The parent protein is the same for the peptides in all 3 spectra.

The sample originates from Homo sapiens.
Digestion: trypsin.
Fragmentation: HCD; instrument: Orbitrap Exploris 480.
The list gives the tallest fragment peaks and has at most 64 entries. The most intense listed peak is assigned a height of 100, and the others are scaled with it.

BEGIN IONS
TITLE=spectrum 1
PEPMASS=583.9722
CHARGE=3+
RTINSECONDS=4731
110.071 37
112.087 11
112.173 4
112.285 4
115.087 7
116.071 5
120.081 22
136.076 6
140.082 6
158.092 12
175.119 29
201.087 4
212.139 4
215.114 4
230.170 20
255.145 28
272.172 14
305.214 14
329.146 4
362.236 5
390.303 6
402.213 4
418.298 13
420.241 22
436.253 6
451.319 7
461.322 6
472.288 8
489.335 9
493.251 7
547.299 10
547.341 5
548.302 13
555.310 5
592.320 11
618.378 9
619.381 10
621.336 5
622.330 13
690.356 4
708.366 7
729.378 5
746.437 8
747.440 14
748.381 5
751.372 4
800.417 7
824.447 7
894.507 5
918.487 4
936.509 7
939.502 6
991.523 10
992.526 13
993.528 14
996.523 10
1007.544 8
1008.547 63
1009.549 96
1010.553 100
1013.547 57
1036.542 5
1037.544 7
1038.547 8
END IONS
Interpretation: (tmtpro)-MQGSLEAHVNGFR
Confidence in the match: almost certain
Ions assigned: 110.071 -> H immonium; 112.087 -> R-NH3 immonium; 120.081 -> F immonium; 158.092 -> y1-NH3; 175.119 -> y1; 305.214 -> cleaved tag; 436.253 -> b1; 493.251 -> y4; 592.320 -> y5; 621.336 -> b3; 690.356 -> b4-H2O; 708.366 -> b4; 729.378 -> y6; 800.417 -> y7

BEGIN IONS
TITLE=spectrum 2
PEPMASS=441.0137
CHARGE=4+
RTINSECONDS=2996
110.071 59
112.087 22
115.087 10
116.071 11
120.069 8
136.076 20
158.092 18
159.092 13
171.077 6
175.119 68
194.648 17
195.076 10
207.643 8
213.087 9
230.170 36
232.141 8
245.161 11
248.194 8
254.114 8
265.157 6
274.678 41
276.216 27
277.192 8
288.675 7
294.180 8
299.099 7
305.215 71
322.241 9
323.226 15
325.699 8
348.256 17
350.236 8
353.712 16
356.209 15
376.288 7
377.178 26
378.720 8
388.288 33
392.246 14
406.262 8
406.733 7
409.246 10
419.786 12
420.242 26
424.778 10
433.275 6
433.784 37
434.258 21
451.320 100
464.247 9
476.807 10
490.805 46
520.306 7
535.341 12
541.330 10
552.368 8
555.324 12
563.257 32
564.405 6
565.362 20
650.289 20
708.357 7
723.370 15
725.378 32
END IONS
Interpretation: (tmtpro)-EK(tmtpro)NESNK(tmtpro)
Confidence in the match: almost certain
Ions assigned: 305.215 -> cleaved tag; 406.262 -> a1; 424.778 -> b2-H2O++; 433.784 -> b2++; 434.258 -> b1; 451.320 -> y1; 490.805 -> b3++; 555.324 -> b4++; 565.362 -> y2

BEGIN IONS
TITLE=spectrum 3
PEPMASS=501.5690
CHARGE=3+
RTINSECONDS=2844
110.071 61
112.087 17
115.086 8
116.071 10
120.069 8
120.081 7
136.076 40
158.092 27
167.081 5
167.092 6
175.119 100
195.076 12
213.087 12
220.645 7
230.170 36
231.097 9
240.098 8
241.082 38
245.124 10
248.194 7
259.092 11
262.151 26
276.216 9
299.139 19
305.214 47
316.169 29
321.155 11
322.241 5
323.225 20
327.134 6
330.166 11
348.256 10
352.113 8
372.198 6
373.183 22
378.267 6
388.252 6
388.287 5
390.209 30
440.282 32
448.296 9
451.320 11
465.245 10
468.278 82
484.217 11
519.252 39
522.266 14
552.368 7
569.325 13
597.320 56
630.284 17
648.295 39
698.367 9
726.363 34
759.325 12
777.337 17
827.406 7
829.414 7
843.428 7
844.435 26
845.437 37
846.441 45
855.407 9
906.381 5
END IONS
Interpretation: (tmtpro)-YEEEEEQSR
Confidence in the match: almost certain
Ions assigned: 112.087 -> R-NH3 immonium; 136.076 -> Y immonium; 158.092 -> y1-NH3; 175.119 -> y1; 231.097 -> internal EE-CO; 241.082 -> internal EE-H2O; 245.124 -> y2-NH3; 259.092 -> internal EE; 262.151 -> y2; 305.214 -> cleaved tag; 372.198 -> y3-H2O; 373.183 -> y3-NH3; 390.209 -> y3; 440.282 -> a1; 468.278 -> b1; 519.252 -> y4; 569.325 -> a2; 597.320 -> b2; 630.284 -> y5-H2O; 648.295 -> y5; 698.367 -> a3; 726.363 -> b3; 759.325 -> y6-H2O; 777.337 -> y6; 827.406 -> a4; 855.407 -> b4; 906.381 -> y7

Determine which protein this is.
FACT complex subunit SPT16 (SUPT16H, Q9Y5B9).

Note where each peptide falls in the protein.
EKNESNK (109-115), MQGSLEAHVNGFR (676-688), YEEEEEQSR (1006-1014).

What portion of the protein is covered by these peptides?
Residue count: 29 covered of 1047 total (3%).